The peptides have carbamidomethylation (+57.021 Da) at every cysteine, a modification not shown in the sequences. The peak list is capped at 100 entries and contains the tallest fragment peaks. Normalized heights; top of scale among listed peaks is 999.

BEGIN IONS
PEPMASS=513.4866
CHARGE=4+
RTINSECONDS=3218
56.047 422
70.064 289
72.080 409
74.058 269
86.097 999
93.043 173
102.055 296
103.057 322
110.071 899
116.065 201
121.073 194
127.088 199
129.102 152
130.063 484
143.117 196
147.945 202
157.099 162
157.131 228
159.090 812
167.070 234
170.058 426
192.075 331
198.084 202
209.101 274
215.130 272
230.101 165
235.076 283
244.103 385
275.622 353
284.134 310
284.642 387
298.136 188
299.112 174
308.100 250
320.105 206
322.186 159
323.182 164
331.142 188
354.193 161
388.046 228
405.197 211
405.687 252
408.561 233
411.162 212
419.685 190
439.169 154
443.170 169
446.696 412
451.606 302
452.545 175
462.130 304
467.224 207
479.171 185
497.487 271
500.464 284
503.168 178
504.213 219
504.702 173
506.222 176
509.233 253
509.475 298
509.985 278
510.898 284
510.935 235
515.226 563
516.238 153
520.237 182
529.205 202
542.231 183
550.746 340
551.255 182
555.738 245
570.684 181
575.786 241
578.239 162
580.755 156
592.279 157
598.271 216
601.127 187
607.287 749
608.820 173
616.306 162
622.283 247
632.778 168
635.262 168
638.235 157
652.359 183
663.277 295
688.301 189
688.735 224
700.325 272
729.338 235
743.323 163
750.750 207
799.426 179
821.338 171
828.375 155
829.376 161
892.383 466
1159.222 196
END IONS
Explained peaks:
551.26: y4
892.38: y7 +PDE
446.70: y7^2
515.23: y8^2 +H
550.75: y9^2 +A
607.29: y10^2 +L
405.20: y10^3
700.33: y11^2 +W
467.22: y11^3
622.28: y16^3
439.17: b3 +WDH
298.14: b5^2 +GV
419.69: b7^2 +GW
616.31: y5-CH4SO
663.28: y5-NH3
506.22: y8-H2O^2
542.23: y9-NH3^2
598.27: y10-H2O^2
497.49: precursor-CH4SO^4
509.23: precursor-NH3^4
322.19: internal LAH
70.06: Imm-P
72.08: Imm-V
86.10: Imm-L/I
102.06: Imm-E
110.07: Imm-H
159.09: Imm-W
First choice: WDHGVGWLAHPDETM[Oxidation]QR, probability 0.99
PTMs: oxidation on M15; Calculated monoisotopic mass: 2049.9115 Da; Intensity explained: 37%; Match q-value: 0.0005; Residues the ladder does not order: D2-H3, G4-V5, P11-E13, T14-R17

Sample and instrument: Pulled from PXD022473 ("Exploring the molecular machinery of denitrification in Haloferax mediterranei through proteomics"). Species sampled: Haloferax mediterranei ATCC 33500. Conditions of this sample: strain: R-4 (ATCC 33500); material: membrane fraction (detergent micelles); genotype: wild type; treatment: anaerobic with 50 mM nitrate (denitrifying); time: 6 days anaerobic incubation; medium: 20% salt water with 0.5% yeast extract; extract: Triton X-100 solubilised membrane proteins; method: reversed-phase peptide LC, positive ESI QTOF, Auto MS/MS. The sample was digested using trypsin. MS/MS fragmentation: CID.